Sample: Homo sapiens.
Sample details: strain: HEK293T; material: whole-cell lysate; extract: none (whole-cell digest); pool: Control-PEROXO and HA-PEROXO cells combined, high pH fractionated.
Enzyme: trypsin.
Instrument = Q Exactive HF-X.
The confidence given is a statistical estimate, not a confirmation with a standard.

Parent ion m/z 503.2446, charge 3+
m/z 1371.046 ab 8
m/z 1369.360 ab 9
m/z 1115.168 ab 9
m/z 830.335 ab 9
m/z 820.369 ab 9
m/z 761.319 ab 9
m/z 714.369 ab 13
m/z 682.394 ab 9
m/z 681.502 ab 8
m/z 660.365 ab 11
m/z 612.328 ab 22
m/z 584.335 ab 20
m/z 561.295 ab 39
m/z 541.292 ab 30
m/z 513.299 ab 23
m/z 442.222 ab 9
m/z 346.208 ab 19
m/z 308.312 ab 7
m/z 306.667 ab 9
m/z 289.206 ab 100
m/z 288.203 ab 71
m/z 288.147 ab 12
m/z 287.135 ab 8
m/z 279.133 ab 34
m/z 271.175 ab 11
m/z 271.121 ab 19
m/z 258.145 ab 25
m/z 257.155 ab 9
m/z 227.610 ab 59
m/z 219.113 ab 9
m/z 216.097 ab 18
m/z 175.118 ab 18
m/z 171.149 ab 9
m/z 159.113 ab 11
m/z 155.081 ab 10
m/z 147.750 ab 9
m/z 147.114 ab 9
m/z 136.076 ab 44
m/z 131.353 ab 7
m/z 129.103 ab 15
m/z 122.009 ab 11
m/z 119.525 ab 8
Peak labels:
- 129.103: y1-18
- 147.114: y1
- 258.145: y2-17
- 271.121: b2-17
- 287.135: SQA internal
- 288.147: b2
- 306.667: b6^2
- 346.208: y3
- 442.222: b4
- 513.299: a5
- 541.292: b5
- 561.295: y5
- 584.335: a6
- 612.328: b6
- 660.365: y6
- 761.319: b7
- 830.335: b8-18
Leading candidate: MRPGVAC[+45.9877]SVSQAQK, 99%
Modified residues: methylthio (MMTS) blocking on C7
Bonds covered: 9 of 13
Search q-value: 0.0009
Organism: Homo sapiens
Stretches of unproven order: M1-R2, P3-G4, S10-Q11, A12-Q13